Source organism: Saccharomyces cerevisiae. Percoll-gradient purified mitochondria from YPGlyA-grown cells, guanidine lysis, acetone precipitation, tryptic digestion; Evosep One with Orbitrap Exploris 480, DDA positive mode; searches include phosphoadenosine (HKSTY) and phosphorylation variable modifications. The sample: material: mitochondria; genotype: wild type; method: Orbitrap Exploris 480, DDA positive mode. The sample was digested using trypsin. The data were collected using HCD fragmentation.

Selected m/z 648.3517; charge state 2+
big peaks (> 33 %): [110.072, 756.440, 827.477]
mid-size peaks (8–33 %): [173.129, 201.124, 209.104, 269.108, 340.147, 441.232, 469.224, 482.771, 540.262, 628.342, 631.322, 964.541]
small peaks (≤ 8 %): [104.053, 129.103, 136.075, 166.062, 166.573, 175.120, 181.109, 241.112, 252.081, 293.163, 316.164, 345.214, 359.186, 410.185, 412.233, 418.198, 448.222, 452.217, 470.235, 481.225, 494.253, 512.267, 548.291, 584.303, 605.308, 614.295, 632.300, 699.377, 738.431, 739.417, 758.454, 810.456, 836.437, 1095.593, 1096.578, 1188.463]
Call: SIMHAPSARPTK (prob. 0.90)
PTMs: none
Chemical formula: C55H94N18O16S
Mass error: +5.6 ppm
Matched intensity: 80%
Observed mass: 1294.689 Da
Peak annotations: imm. M 104.05, imm. H 110.07, y1-18 129.10, a2 173.13, internal HA-28 181.11, b2 201.12, internal HA 209.10, internal MH-28 241.11, internal MH 269.11, internal MHA 340.15, y3 345.21, internal PSAR 412.23, a4 441.23, b4 469.22, y9^2 482.77, a5 512.27, b5 540.26, y10^2 548.29, y7-18 738.43, y7-17 739.42, y7 756.44, y8-17 810.46, y8 827.48, y9 964.54